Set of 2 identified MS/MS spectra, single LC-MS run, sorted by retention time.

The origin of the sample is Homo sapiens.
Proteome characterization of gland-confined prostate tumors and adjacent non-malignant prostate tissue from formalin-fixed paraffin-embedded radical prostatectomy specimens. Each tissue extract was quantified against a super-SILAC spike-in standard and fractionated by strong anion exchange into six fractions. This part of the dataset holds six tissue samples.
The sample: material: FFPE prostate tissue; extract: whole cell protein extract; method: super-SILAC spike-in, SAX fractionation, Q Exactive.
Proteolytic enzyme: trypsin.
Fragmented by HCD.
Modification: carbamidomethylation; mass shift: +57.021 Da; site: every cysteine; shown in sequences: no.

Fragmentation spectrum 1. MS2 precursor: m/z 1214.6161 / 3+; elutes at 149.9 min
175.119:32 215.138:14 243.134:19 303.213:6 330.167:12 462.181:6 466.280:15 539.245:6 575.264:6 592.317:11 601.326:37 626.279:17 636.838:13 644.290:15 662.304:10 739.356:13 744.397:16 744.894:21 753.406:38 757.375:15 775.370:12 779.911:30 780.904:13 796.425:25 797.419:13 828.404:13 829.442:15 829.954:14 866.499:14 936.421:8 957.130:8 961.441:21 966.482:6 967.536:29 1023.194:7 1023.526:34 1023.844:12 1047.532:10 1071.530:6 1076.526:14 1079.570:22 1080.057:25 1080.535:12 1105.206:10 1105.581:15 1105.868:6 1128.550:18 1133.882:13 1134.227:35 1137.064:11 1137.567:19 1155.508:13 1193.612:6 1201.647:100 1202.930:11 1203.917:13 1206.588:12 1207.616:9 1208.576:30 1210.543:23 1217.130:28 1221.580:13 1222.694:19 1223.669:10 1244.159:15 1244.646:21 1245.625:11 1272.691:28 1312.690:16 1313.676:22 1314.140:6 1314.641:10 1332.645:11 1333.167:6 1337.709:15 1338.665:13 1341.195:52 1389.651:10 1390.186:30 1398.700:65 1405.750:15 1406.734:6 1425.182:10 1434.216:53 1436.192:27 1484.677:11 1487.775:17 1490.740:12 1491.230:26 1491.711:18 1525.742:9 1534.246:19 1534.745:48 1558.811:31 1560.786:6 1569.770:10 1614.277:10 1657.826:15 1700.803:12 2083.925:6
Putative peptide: IESSSASLAN(deam)GHTLDLNCLVASQAPHTITWYKR 0.99
Precursor neutral mass: 3640.826 Da
Order not fixed by the main ion series: I1-E2, L16-C18, S22-Q23, P25-H26, T29-W30
Ion assignments:
- 175.12: y1
- 215.14: a2
- 243.13: b2
- 303.21: y2
- 330.17: b3
- 466.28: y3
- 575.26: b6
- 592.32: y9-H2O++
- 601.33: y9++
- 636.84: y10++
- 644.29: b7-H2O
- 662.30: b7
- 744.40: y12++
- 744.89: y12++ M+1
- 753.41: y5
- 757.38: b8-H2O
- 775.37: b8
- 779.91: y13++
- 828.40: b9-H2O
- 829.44: y14++
- 866.50: y6
- 936.42: b18++
- 961.44: b10
- 967.54: y7
- 1079.57: y18++
- 1128.55: y19-NH3++
- 1137.06: y19++
- 1137.57: y19++ M+1
- 1155.51: b12
- 1193.61: y20++
- 1201.65: y9
- 1244.16: y21++
- 1272.69: y10
- 1312.69: y22++
- 1332.65: y23-NH3++
- 1341.20: y23++
- 1390.19: y24-NH3++
- 1398.70: y24++
- 1434.22: y25++
- 1436.19: b28-H2O++
- 1484.68: b15
- 1487.78: y12
- 1490.74: y26++
- 1491.23: y26++ M+1
- 1525.74: y27-NH3++
- 1534.25: y27++
- 1534.75: y27++ M+1
- 1558.81: y13
- 1560.79: y28-H2O++
- 1569.77: y28++

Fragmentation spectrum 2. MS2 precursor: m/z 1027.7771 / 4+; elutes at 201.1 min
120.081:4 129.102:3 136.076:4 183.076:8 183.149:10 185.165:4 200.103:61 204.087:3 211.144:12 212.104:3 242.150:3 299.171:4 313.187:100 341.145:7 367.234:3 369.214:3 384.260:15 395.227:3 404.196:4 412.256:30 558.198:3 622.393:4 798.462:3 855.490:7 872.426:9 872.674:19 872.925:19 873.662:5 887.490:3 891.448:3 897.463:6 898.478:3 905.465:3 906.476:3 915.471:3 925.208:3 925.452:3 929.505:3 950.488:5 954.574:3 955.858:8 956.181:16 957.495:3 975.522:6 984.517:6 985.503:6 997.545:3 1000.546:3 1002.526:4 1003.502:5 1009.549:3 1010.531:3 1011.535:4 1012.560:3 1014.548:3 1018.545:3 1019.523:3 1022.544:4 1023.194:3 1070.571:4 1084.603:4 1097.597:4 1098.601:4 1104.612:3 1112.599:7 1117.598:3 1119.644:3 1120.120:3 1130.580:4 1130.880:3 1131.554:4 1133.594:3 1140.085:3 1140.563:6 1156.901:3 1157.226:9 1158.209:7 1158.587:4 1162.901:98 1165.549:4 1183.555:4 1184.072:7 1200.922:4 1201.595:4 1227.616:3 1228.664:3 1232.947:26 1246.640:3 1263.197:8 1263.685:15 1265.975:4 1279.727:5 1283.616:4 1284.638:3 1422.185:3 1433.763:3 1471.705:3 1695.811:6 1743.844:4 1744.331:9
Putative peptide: AQLVPLPPSTYVEFTVSGTDCVAKEATEAAKCNLLAEK 0.90
Precursor neutral mass: 4107.079 Da
Order not fixed by the main ion series: A1-Q2, P5-L6, P7-F14, T15-V16, S17-D20, C21-T27, K31-K38
Ion assignments:
- 120.08: imm(F)
- 129.10: y1-H2O
- 136.08: imm(Y)
- 183.08: b2-NH3
- 183.15: internal PL-CO
- 200.10: b2
- 211.14: internal PL
- 242.15: internal QL
- 313.19: b3
- 384.26: a4
- 395.23: b4-NH3
- 412.26: b4
- 622.39: b6
- 975.52: y8
- 1003.50: y18++
- 1117.60: y10
- 1131.55: y21-NH3++
- 1162.90: y32+++
- 1183.56: y22++
- 1232.95: y34+++
- 1246.64: y11
- 1265.98: y35+++
- 1283.62: y24++
- 1743.84: y32++
- 1744.33: y32++ M+1